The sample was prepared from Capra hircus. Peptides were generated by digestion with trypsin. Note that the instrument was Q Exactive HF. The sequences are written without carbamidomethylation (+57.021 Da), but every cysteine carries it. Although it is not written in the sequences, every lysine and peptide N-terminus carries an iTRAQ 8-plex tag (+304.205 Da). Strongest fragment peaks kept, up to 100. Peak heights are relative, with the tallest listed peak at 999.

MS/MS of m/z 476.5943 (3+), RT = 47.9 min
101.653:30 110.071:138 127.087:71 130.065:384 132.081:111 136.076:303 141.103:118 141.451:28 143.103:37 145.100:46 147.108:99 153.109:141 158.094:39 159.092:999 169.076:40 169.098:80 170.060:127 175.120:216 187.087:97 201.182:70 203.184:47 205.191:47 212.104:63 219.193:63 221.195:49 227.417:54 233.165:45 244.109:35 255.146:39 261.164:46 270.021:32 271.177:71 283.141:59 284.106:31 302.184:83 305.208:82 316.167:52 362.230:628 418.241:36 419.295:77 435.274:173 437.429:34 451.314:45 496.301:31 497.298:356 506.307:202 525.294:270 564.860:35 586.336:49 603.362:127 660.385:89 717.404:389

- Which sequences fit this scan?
  GYWGGPAFLR - near certain

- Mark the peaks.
  175.120 [y1], 435.274 [y3], 506.307 [y4], 603.362 [y5], 302.184 [y5^2+], 660.385 [y6], 717.404 [y7], 362.230 [b1], 525.294 [b2], 158.094 [y1-NH3], 271.177 [y2-NH3], 418.241 [y3-NH3], 586.336 [y5-NH3], 497.298 [a2], 141.103 [int PA-CO], 169.098 [int PA], 212.104 [int GGP], 244.109 [int WG], 283.141 [int GGPA], 316.167 [int PAF], 136.076 [Y immonium], 159.092 [W immonium]